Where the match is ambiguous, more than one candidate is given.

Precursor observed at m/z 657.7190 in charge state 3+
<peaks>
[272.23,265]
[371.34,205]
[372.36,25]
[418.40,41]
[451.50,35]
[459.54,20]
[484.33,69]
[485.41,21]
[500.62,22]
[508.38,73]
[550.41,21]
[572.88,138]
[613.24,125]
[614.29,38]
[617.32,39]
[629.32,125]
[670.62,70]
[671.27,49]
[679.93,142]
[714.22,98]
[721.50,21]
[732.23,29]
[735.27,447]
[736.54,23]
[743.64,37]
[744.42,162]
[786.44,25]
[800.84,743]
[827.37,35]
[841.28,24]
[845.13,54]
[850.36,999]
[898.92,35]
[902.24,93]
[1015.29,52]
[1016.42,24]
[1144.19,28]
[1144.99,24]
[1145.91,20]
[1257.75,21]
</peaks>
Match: [iTRAQ8plex]-IAQDLGLELTELVPR
Assignment confidence: 99%
Next best: none found
PTMs: an iTRAQ 8-plex tag on the N-terminus; Theoretical neutral mass: 1970.1355 Da; Precursor error: -0.2 ppm; Backbone bonds with an ion: 11 of 14; Stretches of unproven order: I1-Q3, L5-G6
Fragment assignments: 272.23 -> y2, 371.34 -> y3, 372.36 -> y3 13C, 484.33 -> y4, 485.41 -> y4 13C, 508.38 -> b7(2+), 572.88 -> b8(2+), 613.24 -> y5, 614.29 -> y5 13C, 617.32 -> b3, 629.32 -> b9(2+), 679.93 -> b10(2+), 714.22 -> y6, 732.23 -> b4, 735.27 -> b11-18(2+), 744.42 -> b11(2+), 800.84 -> b12(2+), 850.36 -> b13(2+), 898.92 -> b14(2+), 902.24 -> b6, 1257.75 -> b9

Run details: Organism(s): Rattus rattus. Experimental condition: material: INS-1E insulinoma cells; strain: INS-1E. Digestion of the proteins employed trypsin. Acquisition details: instrument LTQ Orbitrap Velos, fragmentation CID. MS2 resolution: low (0.5 m/z tolerance).